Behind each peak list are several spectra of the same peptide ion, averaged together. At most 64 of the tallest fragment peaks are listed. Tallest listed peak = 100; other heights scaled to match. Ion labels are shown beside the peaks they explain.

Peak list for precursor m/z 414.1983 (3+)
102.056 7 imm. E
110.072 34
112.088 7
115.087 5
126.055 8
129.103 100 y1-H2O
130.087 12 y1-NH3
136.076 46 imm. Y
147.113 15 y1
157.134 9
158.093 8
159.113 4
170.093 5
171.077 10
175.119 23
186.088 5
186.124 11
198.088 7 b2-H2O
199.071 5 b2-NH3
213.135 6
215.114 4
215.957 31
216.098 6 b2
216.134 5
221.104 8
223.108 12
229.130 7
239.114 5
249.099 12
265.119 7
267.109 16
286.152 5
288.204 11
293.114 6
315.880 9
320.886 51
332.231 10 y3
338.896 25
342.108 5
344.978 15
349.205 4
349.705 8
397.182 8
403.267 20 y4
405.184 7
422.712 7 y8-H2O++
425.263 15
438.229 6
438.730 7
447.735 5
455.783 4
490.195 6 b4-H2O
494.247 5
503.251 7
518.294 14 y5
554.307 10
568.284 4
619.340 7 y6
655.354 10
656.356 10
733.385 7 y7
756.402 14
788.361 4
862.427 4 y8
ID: QSYENTDAGKK
Confidence: very high
Molecular formula: C51H81N15O21; Monoisotopic mass: 1239.5731 Da; Explained intensity: 36%; Bond coverage: 8 of 10

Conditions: The sample under study is from Escherichia coli. Precursor fragmentation: HCD.